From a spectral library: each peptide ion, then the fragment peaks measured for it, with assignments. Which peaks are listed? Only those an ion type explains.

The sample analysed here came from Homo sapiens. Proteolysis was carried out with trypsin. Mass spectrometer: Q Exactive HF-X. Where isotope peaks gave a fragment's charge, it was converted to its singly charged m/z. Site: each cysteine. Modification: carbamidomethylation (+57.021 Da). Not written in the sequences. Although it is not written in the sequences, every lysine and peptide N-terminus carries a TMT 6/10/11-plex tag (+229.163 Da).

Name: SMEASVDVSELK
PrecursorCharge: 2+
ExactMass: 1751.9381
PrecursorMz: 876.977
n	m/z	Intensity	Ion
1	104.053	26	imm(M)
2	230.170	100	intact tag
3	317.202	11	b1
4	376.275	30	y1
5	489.359	12	y2
6	577.286	13	b3
7	735.355	12	b5
8	804.502	13	y5
9	949.450	23	b7
Reliability: confident, 99%

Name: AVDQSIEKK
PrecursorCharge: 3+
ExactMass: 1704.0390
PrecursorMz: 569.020
n	m/z	Intensity	Ion
1	230.170	100	intact tag
2	273.212	11	a1
3	301.207	27	b1
4	376.276	29	y1
5	400.276	11	b2
6	515.303	43	b3
7	643.362	9	b4
8	730.396	12	b5
9	733.534	14	y2
10	972.522	8	b7
11	1062.695	8	y5
12	1173.730	15	y6-NH3
13	1190.752	36	y6
14	1305.779	18	y7
Reliability: confident, 99%

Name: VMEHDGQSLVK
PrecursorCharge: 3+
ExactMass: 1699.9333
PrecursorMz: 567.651
n	m/z	Intensity	Ion
1	101.071	10	imm(Q)
2	102.055	11	imm(E)
3	110.071	69	imm(H)
4	230.170	100	intact tag
5	376.276	64	y1
6	475.344	19	y2
7	589.322	27	b3
8	675.460	13	y4
9	726.381	15	b4
10	841.407	25	b5
11	898.428	13	b6
Reliability: confident, 99%